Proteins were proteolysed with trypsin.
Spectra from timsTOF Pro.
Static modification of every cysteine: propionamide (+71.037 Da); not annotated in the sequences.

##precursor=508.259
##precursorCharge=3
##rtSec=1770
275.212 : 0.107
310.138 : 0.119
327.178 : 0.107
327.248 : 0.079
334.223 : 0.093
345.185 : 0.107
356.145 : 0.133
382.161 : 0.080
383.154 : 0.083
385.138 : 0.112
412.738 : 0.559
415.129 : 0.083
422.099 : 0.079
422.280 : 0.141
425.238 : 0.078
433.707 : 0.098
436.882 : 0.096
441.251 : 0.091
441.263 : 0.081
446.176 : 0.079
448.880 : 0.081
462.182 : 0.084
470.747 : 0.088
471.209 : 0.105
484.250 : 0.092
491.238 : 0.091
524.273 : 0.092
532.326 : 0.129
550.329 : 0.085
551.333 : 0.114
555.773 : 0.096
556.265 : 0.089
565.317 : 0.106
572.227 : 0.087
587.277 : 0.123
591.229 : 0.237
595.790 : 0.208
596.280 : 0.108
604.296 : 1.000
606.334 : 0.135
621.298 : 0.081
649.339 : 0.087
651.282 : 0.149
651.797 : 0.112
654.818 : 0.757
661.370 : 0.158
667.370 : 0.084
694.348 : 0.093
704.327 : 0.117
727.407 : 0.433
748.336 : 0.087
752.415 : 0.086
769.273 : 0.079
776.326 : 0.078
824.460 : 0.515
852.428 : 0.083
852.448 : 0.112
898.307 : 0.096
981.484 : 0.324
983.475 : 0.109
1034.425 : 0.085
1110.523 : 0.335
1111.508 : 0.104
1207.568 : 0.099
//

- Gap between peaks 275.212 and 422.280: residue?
  The gap amounts to 147.068; the matching residue is phenylalanine (F) at residue mass 147.068.

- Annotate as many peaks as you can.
  y2 275.212
y3 422.280
y4 550.329
y6 852.448
y7 981.484
y7^2 491.238
y8 1110.523
y8^2 555.773
y9 1207.568
y9^2 604.296
y10^2 654.818
y10^3 436.882
y4-H2O 532.326
y5-NH3 661.370
y9-NH3^2 595.790
b5-H2O 524.273
internal PEE 356.145

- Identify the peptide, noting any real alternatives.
  TLTPEECQQFKK, probability 99%